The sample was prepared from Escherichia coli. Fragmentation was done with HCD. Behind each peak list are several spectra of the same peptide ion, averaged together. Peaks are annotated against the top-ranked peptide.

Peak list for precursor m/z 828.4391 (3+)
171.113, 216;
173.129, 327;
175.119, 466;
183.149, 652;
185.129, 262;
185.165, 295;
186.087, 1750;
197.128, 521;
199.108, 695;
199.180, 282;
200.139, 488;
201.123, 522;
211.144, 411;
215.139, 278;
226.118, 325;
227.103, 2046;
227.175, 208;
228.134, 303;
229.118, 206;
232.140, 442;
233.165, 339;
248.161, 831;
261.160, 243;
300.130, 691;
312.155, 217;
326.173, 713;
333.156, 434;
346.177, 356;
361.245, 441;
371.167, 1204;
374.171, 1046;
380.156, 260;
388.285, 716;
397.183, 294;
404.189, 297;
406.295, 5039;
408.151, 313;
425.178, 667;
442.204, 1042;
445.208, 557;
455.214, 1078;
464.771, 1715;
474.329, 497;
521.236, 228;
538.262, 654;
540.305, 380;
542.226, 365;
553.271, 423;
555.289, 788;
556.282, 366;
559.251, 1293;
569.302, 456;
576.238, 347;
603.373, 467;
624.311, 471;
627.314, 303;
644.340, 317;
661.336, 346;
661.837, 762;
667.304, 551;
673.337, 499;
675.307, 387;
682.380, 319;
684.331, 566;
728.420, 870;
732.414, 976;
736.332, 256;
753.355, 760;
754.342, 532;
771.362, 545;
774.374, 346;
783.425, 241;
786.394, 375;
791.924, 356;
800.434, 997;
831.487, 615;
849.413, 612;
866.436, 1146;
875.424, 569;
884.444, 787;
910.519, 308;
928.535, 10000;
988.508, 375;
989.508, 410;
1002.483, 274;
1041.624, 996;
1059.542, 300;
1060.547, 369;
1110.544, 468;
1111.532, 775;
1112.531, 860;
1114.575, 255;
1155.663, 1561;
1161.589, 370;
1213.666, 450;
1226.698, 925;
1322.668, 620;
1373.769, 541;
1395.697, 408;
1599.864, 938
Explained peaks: 248.16: y2, 361.25: y3, 474.33: y4, 603.37: y5, 732.41: y6, 831.49: y7, 928.54: y8, 464.77: y8²⁺, 1041.62: y9, 1155.66: y10, 1226.70: y11, 1373.77: y12, 1599.86: y14, 800.43: y14²⁺, 186.09: b2, 300.13: b3, 371.17: b4, 442.20: b5, 555.29: b6, 684.33: b7, 771.36: b8, 884.44: b9, 1110.54: b11, 910.52: y8-H2O, 791.92: y14-NH3²⁺, 425.18: b5-NH3, 538.26: b6-NH3, 667.30: b7-NH3, 753.36: b8-H2O, 754.34: b8-NH3, 866.44: b9-H2O, 173.13: internal SL-CO, 183.15: internal LP-CO, 185.13: internal AL, 197.13: internal PV, 199.11: internal PE-CO, 199.18: internal LI-CO, 200.14: internal NL-CO, 201.12: internal SL, 211.14: internal LP, 215.14: internal IT, 227.10: internal PE, 227.18: internal LI, 228.13: internal NL, 229.12: internal VE, 326.17: internal PVE, 333.16: internal FAN, 374.17: internal PEF, 445.21: internal PEFA, 455.21: internal PVEE, 559.25: internal PEFAN
Ranking:
- NANAALESLPEFANLPVEELITK, probability 0.99
Mods: none | Calculated mass: 2482.2955 Da | Explained intensity: 66% | Cleavages seen: 19 of 22 | Species: Escherichia coli | Order taken from the database: N1-A2, P10-E11, T22-K23